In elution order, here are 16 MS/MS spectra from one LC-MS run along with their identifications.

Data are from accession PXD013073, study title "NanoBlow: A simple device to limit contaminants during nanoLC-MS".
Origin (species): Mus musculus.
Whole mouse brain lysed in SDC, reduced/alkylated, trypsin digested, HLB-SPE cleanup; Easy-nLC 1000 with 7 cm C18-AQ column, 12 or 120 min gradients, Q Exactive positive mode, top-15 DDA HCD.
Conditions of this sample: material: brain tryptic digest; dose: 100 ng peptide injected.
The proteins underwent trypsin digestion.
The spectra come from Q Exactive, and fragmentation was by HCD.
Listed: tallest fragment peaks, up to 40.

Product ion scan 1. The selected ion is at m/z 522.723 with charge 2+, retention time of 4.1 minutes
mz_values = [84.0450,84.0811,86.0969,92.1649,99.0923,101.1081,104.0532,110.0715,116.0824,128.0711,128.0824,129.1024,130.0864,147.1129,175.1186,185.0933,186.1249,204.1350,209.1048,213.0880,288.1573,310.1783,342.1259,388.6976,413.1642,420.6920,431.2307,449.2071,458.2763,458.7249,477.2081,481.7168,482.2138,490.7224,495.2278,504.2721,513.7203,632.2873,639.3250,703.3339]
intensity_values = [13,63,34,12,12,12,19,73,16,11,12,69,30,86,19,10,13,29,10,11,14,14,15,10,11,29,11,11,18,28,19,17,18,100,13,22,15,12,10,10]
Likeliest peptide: M(+15.99)GHAHSGM(+15.99)GK
How sure: 99%
Monoisotopic mass: 1043.4277 Da | Share of listed intensity explained: 66% | Taxon: Mus musculus
Fragment ions:
ion	m/z
y1	147.1129
y2	204.1350
y5	495.2278
y6	632.2873
y8^2+	420.6920
y9^2+	449.2071
b3	342.1259
b4	413.1642
y1-H2O	129.1024
y1-NH3	130.0864
y2-H2O	186.1249
y5-CH4SO	431.2307
y7-CH4SO	639.3250
y8-CH4SO^2+	388.6976
precursor-CH4SO^2+	490.7224
precursor-H2O^2+	513.7203
imm(K-NH3)	84.0811
imm(K)	101.1081
imm(M)	104.0532
imm(H)	110.0715

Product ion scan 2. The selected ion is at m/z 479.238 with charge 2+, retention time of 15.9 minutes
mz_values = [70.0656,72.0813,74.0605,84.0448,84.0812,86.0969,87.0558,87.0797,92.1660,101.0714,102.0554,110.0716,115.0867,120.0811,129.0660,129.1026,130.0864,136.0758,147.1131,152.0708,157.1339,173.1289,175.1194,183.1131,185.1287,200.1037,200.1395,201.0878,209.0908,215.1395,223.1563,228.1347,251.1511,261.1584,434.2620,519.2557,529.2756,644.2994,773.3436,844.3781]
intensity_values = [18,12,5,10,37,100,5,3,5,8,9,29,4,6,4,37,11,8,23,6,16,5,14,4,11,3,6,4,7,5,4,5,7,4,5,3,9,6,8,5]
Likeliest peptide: LAEDGPAER
How sure: 99%
Monoisotopic mass: 956.4563 Da | Share of listed intensity explained: 44% | Taxon: Mus musculus
Fragment ions:
ion	m/z
y1	175.1194
y5	529.2756
y6	644.2994
y7	773.3436
y8	844.3781
b2	185.1287
a2	157.1339
imm(P)	70.0656
imm(E-H2O)	84.0448
imm(L/I)	86.0969
imm(E)	102.0554

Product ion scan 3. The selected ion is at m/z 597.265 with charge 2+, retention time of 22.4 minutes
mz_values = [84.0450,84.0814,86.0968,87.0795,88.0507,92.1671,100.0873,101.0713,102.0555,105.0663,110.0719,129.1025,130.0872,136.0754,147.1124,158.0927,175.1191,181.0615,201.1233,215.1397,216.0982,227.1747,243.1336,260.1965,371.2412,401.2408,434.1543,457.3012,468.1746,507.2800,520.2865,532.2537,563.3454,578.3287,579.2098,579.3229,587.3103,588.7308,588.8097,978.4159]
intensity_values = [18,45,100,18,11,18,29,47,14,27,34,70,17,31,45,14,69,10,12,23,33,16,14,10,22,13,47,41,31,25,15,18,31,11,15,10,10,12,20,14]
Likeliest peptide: SQEDM(+15.99)SEPVR
How sure: 90%
Monoisotopic mass: 1192.5030 Da | Share of listed intensity explained: 23% | Taxon: Mus musculus
Fragment ions:
ion	m/z
y1	175.1191
y3	371.2412
y5	587.3103
y8	978.4159
b2	216.0982
y1-NH3	158.0927
imm(E-H2O)	84.0450
imm(Q)	101.0713
imm(E)	102.0555

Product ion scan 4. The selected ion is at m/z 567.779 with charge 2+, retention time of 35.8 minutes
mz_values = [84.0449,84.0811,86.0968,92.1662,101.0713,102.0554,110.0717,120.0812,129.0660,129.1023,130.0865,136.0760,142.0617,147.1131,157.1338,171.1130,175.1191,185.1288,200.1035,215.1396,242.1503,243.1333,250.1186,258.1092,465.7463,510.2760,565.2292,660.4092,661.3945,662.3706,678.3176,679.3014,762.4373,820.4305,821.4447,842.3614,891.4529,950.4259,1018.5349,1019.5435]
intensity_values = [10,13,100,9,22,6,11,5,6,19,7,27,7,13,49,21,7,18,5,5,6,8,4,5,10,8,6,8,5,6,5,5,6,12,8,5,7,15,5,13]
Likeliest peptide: AISGQLGDMDK
How sure: 90%
Monoisotopic mass: 1133.5387 Da | Share of listed intensity explained: 60% | Taxon: Mus musculus
Fragment ions:
ion	m/z
y1	147.1131
y5	565.2292
y6	678.3176
y9	950.4259
b2	185.1288
y1-H2O	129.1023
y1-NH3	130.0865
a2	157.1338
LG internal	171.1130
QL internal	242.1503
imm(Q-NH3)	84.0449
imm(K-NH3)	84.0811
imm(L/I)	86.0968
imm(Q)	101.0713

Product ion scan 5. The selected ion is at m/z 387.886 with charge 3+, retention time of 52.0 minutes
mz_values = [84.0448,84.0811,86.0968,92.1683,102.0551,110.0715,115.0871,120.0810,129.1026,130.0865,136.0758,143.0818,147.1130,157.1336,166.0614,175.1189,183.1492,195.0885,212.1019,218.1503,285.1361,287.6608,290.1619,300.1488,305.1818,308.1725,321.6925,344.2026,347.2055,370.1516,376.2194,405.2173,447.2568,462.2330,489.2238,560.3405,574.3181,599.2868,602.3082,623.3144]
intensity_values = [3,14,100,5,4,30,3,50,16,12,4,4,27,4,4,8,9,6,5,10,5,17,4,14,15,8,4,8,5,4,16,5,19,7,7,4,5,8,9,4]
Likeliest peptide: FFHGLLAASAK
How sure: 99%
Monoisotopic mass: 1160.6342 Da | Share of listed intensity explained: 74% | Taxon: Mus musculus
Fragment ions:
ion	m/z
y1	147.1130
y2	218.1503
y3	305.1818
y4	376.2194
y5	447.2568
y6	560.3405
b4	489.2238
b5	602.3082
y1-H2O	129.1026
y1-NH3	130.0865
a5	574.3181
AA-CO internal	115.0871
AA internal	143.0818
HG internal	195.0885
FH internal	285.1361
HGL internal	308.1725
imm(K-NH3)	84.0811
imm(L/I)	86.0968
imm(H)	110.0715
imm(F)	120.0810

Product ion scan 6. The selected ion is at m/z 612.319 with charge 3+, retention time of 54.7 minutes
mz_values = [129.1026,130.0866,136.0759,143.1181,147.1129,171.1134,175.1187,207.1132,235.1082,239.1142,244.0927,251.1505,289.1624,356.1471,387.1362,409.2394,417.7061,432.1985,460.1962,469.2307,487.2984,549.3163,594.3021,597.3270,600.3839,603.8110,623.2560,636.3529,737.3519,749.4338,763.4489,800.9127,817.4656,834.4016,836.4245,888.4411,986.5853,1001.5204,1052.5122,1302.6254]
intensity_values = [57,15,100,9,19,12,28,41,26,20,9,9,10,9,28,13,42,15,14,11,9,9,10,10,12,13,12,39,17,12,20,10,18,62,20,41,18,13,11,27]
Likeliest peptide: YAGLKPEELPTC(+57.02)ESLK
How sure: 90%
Monoisotopic mass: 1833.9183 Da | Share of listed intensity explained: 61% | Taxon: Mus musculus
Fragment ions:
ion	m/z
y1	147.1129
y6	737.3519
y7	834.4016
y7^2+	417.7061
y11	1302.6254
y14^2+	800.9127
y15^2+	836.4245
b2	235.1082
b8	888.4411
b9	1001.5204
y1-H2O	129.1026
y1-NH3	130.0866
a2	207.1132
GL-CO internal	143.1181
GL internal	171.1134
PEE internal	356.1471
PEEL internal	469.2307
imm(Y)	136.0759

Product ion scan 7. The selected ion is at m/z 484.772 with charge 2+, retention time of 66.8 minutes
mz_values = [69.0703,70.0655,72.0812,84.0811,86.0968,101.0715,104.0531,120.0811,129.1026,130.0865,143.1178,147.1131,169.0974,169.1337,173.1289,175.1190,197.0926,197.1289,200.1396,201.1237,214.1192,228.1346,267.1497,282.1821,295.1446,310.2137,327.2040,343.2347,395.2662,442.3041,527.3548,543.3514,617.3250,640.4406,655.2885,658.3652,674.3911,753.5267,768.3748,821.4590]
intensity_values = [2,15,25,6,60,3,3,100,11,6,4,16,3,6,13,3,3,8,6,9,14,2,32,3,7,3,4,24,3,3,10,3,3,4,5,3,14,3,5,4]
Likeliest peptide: FFMTVPVK
How sure: 99%
Monoisotopic mass: 967.5201 Da | Share of listed intensity explained: 67% | Taxon: Mus musculus
Fragment ions:
ion	m/z
y1	147.1131
y3	343.2347
y4	442.3041
y5	543.3514
y6	674.3911
y7	821.4590
b2	295.1446
y1-H2O	129.1026
y1-NH3	130.0865
a2	267.1497
VP-CO internal	169.1337
TV-CO internal	173.1289
VP internal	197.1289
TV internal	201.1237
imm(P)	70.0655
imm(V)	72.0812
imm(K-NH3)	84.0811
imm(M)	104.0531
imm(F)	120.0811
Probable second peptide in the scan: VNIIPVIAK (2+, m/z 483.82): b2 214.1192, b3 327.2040, y5 527.3548, y6 640.4406, y7 753.5267

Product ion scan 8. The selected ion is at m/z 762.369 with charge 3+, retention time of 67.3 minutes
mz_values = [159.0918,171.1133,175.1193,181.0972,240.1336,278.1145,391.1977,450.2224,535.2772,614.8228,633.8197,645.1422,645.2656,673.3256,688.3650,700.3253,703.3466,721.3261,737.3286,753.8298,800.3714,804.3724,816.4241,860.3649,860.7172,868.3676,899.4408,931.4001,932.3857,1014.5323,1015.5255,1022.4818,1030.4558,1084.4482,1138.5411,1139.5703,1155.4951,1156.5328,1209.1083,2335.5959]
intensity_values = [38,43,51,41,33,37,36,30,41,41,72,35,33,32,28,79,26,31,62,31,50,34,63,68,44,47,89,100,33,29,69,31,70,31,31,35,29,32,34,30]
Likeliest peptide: RQEEAWVIGSVVAC(+57.02)PEDSPR
How sure: 90%
Monoisotopic mass: 2284.0906 Da | Share of listed intensity explained: 37% | Taxon: Mus musculus
Fragment ions:
ion	m/z
y1	175.1193
y6	700.3253
y7	860.3649
y8	931.4001
y9	1030.4558
b6	800.3714
b7	899.4408
b7^2+	450.2224
b9^2+	535.2772
b10-NH3	1139.5703
imm(W)	159.0918
Probable second peptide in the scan: IPSAVGYQPTLATDM(+15.99)GTMQER (3+, m/z 761.37): b7 688.3650, b8 816.4241, y7 868.3676, b10 1014.5323, y9 1084.4482

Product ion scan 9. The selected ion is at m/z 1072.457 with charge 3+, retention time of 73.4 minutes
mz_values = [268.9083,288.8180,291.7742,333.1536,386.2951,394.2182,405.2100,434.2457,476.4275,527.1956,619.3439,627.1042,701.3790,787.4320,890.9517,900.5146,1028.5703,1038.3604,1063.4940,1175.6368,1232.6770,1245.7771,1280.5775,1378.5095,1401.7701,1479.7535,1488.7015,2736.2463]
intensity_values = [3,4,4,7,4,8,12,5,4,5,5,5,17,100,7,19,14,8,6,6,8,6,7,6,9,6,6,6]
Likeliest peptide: VC(+57.02)SSM(+15.99)DDNDGPGEEESEEGFQIPATITER
How sure: 90%
Monoisotopic mass: 3214.3190 Da | Share of listed intensity explained: 60% | Taxon: Mus musculus
Fragment ions:
ion	m/z
y3	405.2100
y5	619.3439
y7	787.4320
y7^2+	394.2182
y8	900.5146
y9	1028.5703
y10	1175.6368
y11	1232.6770
GFQ internal	333.1536

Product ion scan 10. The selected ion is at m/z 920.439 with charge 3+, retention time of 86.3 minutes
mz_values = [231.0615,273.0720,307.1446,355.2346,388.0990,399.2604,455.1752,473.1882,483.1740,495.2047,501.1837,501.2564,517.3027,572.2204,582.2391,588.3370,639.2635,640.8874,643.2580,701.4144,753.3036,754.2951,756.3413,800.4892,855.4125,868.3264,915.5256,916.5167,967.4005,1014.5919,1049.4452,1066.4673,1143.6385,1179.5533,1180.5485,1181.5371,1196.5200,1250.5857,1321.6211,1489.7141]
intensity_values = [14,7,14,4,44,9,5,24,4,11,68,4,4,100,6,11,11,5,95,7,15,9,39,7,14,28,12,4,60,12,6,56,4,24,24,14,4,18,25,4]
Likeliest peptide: ALLTPQDEEC(+57.02)ADGDTEVDVIAEQLK
How sure: 90%
Monoisotopic mass: 2758.2855 Da | Share of listed intensity explained: 8% | Taxon: Mus musculus
Fragment ions:
ion	m/z
y4	517.3027
y5	588.3370
y6	701.4144
y7	800.4892
y8	915.5256
y9	1014.5919
y10	1143.6385
b4	399.2604

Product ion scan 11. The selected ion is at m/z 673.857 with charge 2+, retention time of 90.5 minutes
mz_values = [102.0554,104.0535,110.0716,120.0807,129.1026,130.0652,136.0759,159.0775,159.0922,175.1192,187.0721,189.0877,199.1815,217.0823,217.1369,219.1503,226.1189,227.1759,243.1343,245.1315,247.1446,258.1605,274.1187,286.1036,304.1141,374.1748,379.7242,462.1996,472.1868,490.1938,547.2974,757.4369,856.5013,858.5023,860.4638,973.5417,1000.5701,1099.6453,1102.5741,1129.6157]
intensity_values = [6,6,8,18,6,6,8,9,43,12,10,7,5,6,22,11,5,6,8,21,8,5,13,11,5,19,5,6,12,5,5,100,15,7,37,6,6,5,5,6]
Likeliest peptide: DTSWVPISWVR with an M+1 precursor
How sure: 90%
Monoisotopic mass: 1344.6826 Da | Share of listed intensity explained: 49%
Fragment ions:
ion	m/z
y1	175.1192
y4	547.2974
y6	757.4369
y7	856.5013
y9	1129.6157
b2	217.0823
b3	304.1141
b4	490.1938
b3-H2O	286.1036
b4-H2O	472.1868
a2	189.0877
a4	462.1996
SW internal	274.1187
imm(W)	159.0922

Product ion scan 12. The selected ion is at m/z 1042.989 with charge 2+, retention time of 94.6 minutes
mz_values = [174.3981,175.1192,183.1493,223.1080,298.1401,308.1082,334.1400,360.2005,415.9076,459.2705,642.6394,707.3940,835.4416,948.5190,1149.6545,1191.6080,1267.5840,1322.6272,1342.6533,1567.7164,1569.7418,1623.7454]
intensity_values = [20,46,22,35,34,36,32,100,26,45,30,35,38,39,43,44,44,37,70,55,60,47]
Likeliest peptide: DSIFGENMNELQTFVANR
How sure: 90%
Monoisotopic mass: 2083.9633 Da | Share of listed intensity explained: 48% | Taxon: Mus musculus
Fragment ions:
ion	m/z
y1	175.1192
y3	360.2005
y4	459.2705
y6	707.3940
y7	835.4416
y8	948.5190
y10	1191.6080
y11	1322.6272
b3-H2O	298.1401
FGE internal	334.1400

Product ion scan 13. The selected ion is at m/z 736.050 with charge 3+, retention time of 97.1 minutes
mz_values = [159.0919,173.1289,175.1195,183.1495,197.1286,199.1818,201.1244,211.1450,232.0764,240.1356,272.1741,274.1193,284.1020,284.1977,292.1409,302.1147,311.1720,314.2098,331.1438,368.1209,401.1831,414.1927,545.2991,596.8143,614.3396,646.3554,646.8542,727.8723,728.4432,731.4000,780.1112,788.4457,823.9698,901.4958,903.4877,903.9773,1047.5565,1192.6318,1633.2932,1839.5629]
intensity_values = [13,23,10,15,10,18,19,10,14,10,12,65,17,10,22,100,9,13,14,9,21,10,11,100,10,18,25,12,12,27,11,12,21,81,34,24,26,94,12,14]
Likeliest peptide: DWVC(+57.02)ALGLVPGHPVLLSGC(+57.02)R
How sure: 90%
Monoisotopic mass: 2205.1187 Da | Share of listed intensity explained: 74% | Taxon: Mus musculus
Fragment ions:
ion	m/z
y1	175.1195
y8	901.4958
y11	1192.6318
y11^2+	596.8143
y12^2+	646.3554
y14^2+	731.4000
y17^2+	903.4877
b2	302.1147
b3	401.1831
b2-H2O	284.1020
a2	274.1193
LS-CO internal	173.1289
VP internal	197.1286
LS internal	201.1244
C(+57.02)A internal	232.0764
LGL internal	284.1977
PGH internal	292.1409
LLS internal	314.2098
VC(+57.02)A internal	331.1438
imm(W)	159.0919
y12^2+ M+1	646.8542

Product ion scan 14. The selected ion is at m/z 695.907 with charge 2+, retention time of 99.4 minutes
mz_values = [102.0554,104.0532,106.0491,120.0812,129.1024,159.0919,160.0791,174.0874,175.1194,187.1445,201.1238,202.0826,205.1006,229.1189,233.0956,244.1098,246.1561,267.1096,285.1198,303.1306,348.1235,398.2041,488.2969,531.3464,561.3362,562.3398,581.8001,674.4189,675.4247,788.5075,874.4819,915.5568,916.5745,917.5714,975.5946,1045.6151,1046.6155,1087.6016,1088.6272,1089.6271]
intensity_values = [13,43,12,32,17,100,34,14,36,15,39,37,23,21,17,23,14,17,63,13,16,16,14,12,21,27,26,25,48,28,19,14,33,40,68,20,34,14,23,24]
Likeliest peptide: NSTLPSFLTAVLK
How sure: 90%
Monoisotopic mass: 1389.7868 Da | Share of listed intensity explained: 26% | Taxon: Mus musculus
Fragment ions:
ion	m/z
y5	531.3464
y9	975.5946
y9^2+	488.2969
b2	202.0826
b3	303.1306
y1-H2O	129.1024
b3-H2O	285.1198
b4-H2O	398.2041
a2	174.0874
imm(F)	120.0812

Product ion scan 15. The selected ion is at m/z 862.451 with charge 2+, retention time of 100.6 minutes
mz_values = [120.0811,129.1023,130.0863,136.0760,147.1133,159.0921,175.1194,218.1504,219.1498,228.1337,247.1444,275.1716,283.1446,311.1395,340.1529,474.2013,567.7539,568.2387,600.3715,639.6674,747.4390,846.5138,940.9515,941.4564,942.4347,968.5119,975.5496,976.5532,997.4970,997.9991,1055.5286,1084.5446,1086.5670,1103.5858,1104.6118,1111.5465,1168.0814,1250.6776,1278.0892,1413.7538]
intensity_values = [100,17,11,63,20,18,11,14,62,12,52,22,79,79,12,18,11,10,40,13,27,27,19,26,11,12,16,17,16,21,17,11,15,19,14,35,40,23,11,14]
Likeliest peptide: YFYFQEVFPTLAAK
How sure: 99%
Monoisotopic mass: 1722.8657 Da | Share of listed intensity explained: 65% | Taxon: Mus musculus
Fragment ions:
ion	m/z
y1	147.1133
y2	218.1504
y6	600.3715
y7	747.4390
y8	846.5138
y9	975.5496
y11	1250.6776
y12	1413.7538
b2	311.1395
b3	474.2013
y1-H2O	129.1023
y1-NH3	130.0863
a2	283.1446
VF-CO internal	219.1498
VF internal	247.1444
YFQE internal	568.2387
imm(F)	120.0811
imm(Y)	136.0760
y9 M+1	976.5532

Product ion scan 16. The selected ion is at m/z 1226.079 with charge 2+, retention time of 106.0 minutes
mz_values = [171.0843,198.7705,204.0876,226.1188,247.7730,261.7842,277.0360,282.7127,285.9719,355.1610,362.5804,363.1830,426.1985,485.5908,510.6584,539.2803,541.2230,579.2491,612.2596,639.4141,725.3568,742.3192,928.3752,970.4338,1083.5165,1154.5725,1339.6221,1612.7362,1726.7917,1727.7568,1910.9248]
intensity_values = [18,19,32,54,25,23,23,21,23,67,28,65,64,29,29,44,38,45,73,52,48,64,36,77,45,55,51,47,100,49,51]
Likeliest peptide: ADPQEAINC(+57.02)LNAAIDIYTDMGR
How sure: 99%
Monoisotopic mass: 2450.1206 Da | Share of listed intensity explained: 71% | Taxon: Mus musculus
Fragment ions:
ion	m/z
y3	363.1830
y5	579.2491
y6	742.3192
y8	970.4338
y9	1083.5165
y10	1154.5725
y12	1339.6221
y14	1612.7362
y15	1726.7917
y17	1910.9248
b5	541.2230
b6	612.2596
b7	725.3568
PQ internal	226.1188
PQE internal	355.1610
PQEA internal	426.1985
PQEAI internal	539.2803